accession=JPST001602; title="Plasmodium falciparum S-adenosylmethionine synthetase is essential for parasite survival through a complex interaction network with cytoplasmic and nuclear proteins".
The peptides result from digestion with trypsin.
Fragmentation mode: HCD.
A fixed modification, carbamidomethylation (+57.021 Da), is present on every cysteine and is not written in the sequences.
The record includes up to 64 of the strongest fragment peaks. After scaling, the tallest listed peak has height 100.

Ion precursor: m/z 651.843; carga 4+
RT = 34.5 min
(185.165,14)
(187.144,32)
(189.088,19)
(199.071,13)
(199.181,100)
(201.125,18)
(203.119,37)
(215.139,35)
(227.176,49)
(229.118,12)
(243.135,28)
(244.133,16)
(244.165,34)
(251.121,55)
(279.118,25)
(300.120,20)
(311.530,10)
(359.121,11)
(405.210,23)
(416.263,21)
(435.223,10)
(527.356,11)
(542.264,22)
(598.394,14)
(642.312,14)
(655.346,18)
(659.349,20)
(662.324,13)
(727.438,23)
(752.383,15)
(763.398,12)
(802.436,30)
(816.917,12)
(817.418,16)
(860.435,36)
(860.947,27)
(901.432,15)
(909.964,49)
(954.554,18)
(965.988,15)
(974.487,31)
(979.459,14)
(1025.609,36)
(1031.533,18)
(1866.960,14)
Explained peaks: 405.210 -> y4, 542.264 -> y5 +H, 655.346 -> y6 +L, 816.917 -> y14 2+, 860.435 -> y15 2+ +S, 909.964 -> y16 2+ +V, 974.487 -> y17 2+ +E, 227.176 -> b2 +LL, 244.133 -> y2-NH3, 199.181 -> a2, 817.418 -> y14 2+ M+1
Peptide: LLESTLEVSEYTDKIDILHSGNK - probable
Intensity explained: 35%
Bonds covered: 8 of 22
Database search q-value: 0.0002
Order not fixed by the main ion series: E3-L6, E10-I17, S20-K23